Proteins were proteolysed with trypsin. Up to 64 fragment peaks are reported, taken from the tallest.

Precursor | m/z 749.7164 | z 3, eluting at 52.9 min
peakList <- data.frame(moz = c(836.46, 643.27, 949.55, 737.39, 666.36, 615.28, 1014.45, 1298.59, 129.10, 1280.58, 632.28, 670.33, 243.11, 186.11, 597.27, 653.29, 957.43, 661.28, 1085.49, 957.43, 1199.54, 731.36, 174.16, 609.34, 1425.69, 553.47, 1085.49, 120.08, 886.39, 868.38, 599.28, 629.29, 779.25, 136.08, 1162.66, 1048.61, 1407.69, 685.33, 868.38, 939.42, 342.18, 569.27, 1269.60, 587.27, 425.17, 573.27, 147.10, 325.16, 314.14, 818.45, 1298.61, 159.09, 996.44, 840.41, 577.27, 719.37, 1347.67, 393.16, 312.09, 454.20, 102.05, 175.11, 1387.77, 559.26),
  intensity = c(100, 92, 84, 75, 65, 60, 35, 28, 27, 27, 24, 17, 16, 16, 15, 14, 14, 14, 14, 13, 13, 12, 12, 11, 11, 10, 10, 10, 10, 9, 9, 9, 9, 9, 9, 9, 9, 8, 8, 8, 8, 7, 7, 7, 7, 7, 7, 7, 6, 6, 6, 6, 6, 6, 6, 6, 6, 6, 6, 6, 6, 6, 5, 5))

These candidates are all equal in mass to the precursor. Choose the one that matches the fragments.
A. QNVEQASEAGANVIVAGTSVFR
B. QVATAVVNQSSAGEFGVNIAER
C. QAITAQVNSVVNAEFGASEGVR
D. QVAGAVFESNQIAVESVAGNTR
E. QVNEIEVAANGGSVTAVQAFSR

A.

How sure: 0.99
Ion assignments: {"102.05": "immonium E", "120.08": "immonium F", "243.11": "b2", "342.18": "b3", "454.20": "b4-NH3", "599.28": "b5", "609.34": "y5", "653.29": "b6-NH3", "666.36": "y6", "737.39": "y7", "818.45": "y8-H2O", "836.46": "y8", "868.38": "b8-H2O", "886.39": "b8", "939.42": "b9-H2O", "949.55": "y9", "957.43": "b9", "996.44": "b10-H2O", "1014.45": "b10", "1048.61": "y10", "1085.49": "b11", "1162.66": "y11", "1199.54": "b12", "1280.58": "b13-H2O", "1298.59": "b13"}